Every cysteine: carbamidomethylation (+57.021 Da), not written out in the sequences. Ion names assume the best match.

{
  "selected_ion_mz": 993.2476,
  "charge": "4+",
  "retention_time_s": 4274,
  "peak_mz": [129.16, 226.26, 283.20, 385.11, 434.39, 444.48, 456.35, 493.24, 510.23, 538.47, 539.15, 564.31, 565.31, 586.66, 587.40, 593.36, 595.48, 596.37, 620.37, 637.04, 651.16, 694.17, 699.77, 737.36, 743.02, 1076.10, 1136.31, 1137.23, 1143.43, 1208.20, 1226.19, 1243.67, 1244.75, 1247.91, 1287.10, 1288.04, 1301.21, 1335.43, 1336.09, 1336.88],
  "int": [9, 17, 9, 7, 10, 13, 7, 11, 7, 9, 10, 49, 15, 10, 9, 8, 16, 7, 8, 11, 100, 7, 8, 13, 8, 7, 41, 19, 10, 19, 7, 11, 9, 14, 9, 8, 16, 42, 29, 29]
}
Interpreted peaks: 651.16 b12^2+ or y12^2+ | 564.31 b5 | 1335.43 y24^2+ or b24^2+ | 1136.31 y31^3+ | 565.31 b5 M+1 | 444.48 b8^2+ | 493.24 b4 | 1143.43 y20^2+ | 434.39 y4 | 1287.10 y23^2+ | 538.47 b10^2+ | 129.16 y1-H2O | 743.02 b14^2+ | 620.37 y6 | 699.77 b13^2+ | 593.36 y11^2+ | 510.23 b9^2+ | 1226.19 b22^2+
Peptide matches:
#1 KVQHAPPEMGPQPSAEASWQFFMSDKPLNLSVSLSK at M+1 0.40
#2 KVQHAPPEMGPQPSAEASWQ(+0.98)FFMSDKPLNLSVSLSK 0.20
#3 KVQHAPPEMGPQPSAEASWQFFMSDKPLN(+0.98)LSVSLSK 0.10
#4 KVQ(+0.98)HAPPEMGPQPSAEASWQFFMSDKPLNLSVSLSK 0.05
#5 something unlisted 0.25

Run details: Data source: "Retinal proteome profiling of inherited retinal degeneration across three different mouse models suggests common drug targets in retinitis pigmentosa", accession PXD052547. The sample was sourced from Mus musculus. Sample details: material: retina; genotype: RhoP23H/WT heterozygous; health: retinitis pigmentosa model (autosomal dominant). Proteolysis was carried out with trypsin. Spectra were recorded on Orbitrap Fusion Lumos using HCD fragmentation. Fragments were measured at unit resolution, so match them within 0.5 m/z.